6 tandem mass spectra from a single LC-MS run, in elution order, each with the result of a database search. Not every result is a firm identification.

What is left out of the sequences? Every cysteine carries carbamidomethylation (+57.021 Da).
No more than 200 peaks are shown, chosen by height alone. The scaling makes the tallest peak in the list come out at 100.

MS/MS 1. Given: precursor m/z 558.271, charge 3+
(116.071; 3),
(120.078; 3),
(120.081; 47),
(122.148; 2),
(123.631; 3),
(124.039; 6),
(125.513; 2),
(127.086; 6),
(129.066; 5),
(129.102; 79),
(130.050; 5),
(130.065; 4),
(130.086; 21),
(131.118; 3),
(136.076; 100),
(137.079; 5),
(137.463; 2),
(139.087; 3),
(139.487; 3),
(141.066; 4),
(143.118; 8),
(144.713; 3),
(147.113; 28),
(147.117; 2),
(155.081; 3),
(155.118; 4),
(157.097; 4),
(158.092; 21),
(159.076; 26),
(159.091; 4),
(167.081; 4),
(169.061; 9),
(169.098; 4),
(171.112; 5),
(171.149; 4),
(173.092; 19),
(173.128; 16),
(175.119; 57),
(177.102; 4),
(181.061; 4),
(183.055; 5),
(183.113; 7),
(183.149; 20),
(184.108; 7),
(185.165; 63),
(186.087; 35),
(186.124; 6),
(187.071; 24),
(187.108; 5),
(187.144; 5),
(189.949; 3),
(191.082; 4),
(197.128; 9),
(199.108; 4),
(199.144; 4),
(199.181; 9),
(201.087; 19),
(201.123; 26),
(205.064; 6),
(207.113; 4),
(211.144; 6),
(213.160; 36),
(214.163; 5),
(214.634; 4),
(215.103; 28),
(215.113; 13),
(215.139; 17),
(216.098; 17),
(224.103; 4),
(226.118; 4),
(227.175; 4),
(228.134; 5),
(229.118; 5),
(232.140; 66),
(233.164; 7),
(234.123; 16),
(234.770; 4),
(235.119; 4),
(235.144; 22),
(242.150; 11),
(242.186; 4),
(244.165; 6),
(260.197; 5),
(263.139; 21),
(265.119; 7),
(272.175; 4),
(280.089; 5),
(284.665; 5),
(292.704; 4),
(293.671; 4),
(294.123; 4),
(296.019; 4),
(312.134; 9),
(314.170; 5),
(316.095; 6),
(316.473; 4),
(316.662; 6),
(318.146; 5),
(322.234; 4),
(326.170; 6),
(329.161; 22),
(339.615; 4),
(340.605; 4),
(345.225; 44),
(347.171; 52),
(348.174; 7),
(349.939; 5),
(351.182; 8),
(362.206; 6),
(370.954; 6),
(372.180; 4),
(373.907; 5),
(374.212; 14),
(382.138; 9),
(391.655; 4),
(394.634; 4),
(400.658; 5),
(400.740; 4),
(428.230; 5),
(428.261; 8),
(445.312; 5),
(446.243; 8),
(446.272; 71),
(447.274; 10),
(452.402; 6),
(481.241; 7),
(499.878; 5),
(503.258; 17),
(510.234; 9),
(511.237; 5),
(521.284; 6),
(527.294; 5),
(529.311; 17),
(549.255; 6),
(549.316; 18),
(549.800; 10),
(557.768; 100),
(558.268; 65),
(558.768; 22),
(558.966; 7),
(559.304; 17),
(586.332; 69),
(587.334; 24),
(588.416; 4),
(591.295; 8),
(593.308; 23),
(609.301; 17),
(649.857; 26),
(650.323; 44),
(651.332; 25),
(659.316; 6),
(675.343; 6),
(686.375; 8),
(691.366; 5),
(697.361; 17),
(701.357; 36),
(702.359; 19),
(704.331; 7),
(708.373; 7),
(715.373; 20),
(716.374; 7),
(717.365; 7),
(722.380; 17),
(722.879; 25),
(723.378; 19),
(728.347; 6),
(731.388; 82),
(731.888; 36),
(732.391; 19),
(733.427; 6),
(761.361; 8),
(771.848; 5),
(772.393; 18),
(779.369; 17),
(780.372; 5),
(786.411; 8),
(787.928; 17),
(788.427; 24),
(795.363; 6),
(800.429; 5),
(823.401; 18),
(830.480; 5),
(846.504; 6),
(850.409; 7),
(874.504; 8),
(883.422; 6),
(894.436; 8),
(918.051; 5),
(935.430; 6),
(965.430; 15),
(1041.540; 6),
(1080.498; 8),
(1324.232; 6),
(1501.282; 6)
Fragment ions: nothing assigned
Potential peptides: no reliable match

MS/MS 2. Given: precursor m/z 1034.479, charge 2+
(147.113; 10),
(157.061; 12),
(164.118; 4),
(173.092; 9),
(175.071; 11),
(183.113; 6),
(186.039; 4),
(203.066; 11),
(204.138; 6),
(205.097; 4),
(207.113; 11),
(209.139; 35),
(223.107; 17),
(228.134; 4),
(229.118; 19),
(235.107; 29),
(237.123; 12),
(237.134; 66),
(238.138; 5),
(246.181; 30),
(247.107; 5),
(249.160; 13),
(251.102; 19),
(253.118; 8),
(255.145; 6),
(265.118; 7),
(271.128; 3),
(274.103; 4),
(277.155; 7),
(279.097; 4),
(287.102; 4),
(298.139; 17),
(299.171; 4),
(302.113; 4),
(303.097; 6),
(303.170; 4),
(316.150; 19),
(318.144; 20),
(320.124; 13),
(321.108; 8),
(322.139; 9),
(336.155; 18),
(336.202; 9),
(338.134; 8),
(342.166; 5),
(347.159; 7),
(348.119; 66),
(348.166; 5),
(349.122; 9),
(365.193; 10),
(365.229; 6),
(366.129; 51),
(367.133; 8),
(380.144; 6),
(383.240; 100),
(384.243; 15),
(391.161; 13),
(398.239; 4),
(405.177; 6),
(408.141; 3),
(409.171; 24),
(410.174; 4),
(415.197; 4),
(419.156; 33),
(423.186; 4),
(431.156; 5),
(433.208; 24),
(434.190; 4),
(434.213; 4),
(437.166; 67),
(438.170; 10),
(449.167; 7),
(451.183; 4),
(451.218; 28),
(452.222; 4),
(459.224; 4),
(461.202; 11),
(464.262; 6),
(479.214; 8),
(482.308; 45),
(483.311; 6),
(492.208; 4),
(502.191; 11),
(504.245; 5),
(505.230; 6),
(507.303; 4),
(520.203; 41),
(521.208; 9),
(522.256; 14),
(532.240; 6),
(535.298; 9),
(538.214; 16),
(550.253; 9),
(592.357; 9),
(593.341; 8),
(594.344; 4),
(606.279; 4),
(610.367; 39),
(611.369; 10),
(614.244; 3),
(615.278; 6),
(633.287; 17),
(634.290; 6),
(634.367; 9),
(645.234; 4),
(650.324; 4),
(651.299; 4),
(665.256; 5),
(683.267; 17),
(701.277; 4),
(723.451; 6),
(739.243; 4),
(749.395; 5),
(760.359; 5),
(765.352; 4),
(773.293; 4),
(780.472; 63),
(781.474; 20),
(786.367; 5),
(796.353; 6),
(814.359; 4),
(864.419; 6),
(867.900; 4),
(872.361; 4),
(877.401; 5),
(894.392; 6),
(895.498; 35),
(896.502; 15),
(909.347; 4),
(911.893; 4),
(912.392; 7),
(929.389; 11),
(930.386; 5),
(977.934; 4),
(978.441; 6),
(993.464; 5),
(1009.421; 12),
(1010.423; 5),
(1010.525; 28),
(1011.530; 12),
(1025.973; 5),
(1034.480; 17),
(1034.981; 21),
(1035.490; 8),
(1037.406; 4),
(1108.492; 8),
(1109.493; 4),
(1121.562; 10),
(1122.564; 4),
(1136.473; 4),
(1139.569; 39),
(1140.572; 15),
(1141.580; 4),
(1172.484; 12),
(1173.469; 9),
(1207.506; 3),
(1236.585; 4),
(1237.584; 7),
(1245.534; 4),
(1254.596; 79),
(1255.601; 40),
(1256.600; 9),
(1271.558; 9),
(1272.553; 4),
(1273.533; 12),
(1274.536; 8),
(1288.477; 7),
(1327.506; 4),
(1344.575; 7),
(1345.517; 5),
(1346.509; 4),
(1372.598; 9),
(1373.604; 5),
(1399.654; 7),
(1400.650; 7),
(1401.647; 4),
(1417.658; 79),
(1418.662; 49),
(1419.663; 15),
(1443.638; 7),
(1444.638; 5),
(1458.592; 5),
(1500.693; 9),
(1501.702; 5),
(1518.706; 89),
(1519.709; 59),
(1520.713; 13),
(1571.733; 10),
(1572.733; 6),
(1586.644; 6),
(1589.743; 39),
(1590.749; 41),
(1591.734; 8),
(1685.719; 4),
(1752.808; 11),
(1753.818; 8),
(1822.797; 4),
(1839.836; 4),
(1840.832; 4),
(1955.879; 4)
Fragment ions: nothing assigned
Potential peptides: no confident match

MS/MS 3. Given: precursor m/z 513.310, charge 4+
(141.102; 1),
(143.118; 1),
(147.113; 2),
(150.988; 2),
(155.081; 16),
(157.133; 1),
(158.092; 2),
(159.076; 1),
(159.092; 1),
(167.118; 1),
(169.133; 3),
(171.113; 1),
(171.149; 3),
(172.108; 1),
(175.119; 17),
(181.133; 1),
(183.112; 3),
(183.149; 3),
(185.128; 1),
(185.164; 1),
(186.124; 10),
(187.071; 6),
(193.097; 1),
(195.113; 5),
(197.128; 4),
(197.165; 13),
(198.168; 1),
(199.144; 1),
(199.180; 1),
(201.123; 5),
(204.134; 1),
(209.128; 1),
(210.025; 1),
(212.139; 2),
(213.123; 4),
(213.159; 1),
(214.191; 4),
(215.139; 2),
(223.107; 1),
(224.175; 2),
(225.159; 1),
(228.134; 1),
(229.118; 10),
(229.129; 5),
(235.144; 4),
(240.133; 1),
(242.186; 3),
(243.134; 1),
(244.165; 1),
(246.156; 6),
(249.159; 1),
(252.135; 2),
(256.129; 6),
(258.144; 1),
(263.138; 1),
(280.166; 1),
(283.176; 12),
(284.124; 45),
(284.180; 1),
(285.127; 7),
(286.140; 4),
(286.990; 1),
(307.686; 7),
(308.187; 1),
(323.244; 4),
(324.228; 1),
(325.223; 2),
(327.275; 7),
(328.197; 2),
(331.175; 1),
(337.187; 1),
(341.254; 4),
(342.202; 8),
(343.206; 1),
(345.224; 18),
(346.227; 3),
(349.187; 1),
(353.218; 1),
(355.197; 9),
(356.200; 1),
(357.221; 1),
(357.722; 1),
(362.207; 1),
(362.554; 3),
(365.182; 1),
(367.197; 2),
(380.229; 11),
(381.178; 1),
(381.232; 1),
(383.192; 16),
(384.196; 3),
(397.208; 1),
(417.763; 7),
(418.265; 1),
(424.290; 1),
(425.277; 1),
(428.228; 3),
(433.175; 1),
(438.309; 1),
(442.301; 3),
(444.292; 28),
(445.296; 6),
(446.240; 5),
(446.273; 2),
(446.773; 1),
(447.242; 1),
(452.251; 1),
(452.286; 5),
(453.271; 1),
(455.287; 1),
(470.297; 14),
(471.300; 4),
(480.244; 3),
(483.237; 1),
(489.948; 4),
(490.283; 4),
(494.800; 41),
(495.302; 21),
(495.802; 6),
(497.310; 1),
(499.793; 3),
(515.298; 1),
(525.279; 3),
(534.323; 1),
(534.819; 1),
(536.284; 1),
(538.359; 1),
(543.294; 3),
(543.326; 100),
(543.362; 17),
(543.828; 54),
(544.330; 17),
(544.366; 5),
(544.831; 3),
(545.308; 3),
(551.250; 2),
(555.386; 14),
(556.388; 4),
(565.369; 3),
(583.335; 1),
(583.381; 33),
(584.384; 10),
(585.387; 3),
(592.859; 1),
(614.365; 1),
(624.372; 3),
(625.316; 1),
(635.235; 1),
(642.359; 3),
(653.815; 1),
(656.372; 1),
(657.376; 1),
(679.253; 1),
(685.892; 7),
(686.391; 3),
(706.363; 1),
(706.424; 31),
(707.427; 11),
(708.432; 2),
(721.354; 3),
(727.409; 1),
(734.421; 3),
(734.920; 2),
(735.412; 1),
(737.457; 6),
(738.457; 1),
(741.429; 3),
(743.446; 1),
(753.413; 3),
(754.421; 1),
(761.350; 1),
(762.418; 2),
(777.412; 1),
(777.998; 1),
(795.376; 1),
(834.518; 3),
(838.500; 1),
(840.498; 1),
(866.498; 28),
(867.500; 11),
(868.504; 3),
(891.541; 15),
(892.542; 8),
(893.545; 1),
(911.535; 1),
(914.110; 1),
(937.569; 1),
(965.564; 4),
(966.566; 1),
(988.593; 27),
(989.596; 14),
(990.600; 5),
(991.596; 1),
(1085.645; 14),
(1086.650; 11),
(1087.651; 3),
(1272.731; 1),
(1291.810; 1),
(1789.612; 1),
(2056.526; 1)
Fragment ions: nothing assigned
Potential peptides: unidentified

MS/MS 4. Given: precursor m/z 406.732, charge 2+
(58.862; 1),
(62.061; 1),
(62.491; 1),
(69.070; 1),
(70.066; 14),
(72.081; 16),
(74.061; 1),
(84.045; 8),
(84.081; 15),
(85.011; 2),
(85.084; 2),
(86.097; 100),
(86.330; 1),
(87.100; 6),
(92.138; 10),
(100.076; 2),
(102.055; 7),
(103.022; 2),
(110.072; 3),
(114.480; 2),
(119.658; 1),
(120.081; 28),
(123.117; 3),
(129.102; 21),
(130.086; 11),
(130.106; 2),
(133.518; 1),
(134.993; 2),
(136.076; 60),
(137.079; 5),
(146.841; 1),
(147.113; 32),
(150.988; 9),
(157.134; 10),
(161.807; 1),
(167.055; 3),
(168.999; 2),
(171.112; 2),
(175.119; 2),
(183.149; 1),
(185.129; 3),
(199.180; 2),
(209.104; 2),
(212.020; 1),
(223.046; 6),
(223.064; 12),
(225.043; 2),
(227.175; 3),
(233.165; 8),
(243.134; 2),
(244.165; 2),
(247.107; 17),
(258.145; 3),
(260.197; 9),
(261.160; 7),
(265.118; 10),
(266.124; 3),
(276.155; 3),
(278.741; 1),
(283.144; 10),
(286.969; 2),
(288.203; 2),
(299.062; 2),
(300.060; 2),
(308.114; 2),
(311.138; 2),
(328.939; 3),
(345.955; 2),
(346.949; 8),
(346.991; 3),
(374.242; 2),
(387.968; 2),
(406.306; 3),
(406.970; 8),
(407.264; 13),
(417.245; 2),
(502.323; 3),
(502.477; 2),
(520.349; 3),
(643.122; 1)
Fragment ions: nothing assigned
Potential peptides: unassigned

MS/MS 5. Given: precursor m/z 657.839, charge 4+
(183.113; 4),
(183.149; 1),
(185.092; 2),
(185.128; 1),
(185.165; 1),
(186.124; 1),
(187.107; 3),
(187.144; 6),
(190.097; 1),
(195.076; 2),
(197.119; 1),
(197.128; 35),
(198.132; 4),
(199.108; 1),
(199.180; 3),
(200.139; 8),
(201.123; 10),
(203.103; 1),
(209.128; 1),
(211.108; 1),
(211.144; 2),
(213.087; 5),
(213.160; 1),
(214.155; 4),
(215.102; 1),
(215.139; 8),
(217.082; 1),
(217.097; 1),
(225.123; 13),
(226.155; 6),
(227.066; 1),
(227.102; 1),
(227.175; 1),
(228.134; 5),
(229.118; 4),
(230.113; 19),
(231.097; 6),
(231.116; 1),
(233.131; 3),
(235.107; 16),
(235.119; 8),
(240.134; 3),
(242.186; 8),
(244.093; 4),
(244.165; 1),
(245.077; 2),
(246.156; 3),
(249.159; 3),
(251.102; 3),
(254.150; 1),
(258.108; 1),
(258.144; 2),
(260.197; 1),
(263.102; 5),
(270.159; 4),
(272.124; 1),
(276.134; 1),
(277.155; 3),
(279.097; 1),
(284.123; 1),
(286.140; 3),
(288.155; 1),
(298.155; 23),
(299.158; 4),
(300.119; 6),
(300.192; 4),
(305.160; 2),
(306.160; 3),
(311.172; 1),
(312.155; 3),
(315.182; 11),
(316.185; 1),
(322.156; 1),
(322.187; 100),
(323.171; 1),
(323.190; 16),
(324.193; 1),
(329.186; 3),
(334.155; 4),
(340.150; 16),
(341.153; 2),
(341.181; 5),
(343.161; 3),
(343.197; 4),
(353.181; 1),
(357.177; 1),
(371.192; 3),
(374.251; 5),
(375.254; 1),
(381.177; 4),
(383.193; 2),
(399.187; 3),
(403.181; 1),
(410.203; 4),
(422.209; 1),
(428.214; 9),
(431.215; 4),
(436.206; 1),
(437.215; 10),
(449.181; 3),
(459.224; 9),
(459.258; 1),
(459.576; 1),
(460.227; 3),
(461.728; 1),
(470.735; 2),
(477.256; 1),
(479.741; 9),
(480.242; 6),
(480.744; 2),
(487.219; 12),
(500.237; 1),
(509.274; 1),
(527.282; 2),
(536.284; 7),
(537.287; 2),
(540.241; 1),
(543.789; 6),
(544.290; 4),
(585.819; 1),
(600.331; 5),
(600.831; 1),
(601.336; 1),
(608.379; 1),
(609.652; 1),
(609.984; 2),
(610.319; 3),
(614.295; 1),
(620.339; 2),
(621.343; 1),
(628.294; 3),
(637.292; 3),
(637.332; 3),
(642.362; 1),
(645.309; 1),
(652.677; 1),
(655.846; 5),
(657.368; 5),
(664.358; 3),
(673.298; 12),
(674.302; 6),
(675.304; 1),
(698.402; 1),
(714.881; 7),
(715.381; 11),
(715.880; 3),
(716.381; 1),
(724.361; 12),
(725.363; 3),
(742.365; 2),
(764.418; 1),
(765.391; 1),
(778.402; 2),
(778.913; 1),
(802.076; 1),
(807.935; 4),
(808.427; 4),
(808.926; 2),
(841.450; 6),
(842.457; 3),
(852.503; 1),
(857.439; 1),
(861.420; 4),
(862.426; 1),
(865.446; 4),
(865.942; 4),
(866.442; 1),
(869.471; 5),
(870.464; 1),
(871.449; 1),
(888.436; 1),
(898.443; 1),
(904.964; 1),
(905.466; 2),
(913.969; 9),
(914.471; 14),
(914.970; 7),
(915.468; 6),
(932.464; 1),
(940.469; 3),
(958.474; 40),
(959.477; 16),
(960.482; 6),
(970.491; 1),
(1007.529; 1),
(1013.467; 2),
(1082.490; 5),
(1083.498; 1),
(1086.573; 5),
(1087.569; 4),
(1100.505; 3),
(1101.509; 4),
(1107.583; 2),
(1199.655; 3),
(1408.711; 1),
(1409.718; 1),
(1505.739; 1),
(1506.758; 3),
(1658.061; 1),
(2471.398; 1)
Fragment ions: nothing assigned
Potential peptides: no peptide assigned

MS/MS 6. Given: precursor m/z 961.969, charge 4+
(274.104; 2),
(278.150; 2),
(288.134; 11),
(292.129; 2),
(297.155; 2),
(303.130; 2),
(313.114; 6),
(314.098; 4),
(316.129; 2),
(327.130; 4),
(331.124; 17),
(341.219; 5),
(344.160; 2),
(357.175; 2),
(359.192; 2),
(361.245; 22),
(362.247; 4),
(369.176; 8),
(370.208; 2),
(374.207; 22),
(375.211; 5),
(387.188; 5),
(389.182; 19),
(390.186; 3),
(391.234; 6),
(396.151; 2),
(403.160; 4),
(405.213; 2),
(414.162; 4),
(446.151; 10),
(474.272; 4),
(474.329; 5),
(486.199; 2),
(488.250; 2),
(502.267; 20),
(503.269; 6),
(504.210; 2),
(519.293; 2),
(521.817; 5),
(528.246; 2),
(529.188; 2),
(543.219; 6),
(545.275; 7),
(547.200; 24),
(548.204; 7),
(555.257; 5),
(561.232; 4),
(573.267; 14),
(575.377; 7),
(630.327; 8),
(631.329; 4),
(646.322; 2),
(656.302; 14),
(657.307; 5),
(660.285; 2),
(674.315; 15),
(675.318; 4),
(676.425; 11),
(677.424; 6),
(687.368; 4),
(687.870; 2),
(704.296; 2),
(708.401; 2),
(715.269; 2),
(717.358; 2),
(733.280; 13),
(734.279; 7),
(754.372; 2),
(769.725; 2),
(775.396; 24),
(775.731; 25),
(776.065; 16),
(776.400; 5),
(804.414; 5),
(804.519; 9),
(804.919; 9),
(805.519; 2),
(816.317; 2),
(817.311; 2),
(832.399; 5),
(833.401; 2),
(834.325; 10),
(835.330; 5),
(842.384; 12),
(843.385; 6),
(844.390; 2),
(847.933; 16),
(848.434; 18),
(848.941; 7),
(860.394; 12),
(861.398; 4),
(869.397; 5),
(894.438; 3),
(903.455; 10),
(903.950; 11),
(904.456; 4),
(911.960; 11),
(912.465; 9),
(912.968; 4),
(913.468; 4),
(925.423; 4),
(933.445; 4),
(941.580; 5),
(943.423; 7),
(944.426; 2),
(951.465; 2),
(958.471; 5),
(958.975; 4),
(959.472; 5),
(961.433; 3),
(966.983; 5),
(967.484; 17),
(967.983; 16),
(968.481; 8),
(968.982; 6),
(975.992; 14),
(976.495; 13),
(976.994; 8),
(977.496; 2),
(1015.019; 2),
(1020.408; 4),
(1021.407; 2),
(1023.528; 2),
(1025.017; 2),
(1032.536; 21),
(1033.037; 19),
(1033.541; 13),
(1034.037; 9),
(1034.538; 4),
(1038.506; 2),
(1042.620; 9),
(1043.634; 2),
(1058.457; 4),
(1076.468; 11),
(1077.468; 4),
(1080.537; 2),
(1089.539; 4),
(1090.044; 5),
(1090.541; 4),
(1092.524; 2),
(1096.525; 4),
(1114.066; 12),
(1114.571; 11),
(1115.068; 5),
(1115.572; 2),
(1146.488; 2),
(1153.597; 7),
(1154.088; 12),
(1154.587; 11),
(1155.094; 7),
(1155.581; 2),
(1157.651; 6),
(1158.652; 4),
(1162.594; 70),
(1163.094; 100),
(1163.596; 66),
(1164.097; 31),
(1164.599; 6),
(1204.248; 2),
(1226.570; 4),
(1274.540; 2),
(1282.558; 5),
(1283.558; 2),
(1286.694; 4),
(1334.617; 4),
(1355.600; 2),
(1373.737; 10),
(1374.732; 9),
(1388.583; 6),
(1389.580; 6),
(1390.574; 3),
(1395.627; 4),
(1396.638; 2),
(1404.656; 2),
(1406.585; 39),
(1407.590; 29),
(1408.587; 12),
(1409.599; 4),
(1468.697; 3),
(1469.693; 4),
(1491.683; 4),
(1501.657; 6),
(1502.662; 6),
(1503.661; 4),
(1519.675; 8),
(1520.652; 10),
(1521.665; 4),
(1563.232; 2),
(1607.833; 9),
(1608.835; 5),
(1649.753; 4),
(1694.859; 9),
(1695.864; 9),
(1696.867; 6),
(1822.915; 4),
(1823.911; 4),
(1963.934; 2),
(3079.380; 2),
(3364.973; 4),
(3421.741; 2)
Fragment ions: nothing assigned
Potential peptides: no reliable match

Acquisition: The biological source of the sample is Roseburia intestinalis L1-82. Sample details: strain: L1-82; genome: PRJNA30005; medium: YCFA with 0.5% acetylated galactoglucomannan; time: mid-exponential phase. The sample was digested using trypsin. Spectra were recorded on Q Exactive using HCD fragmentation.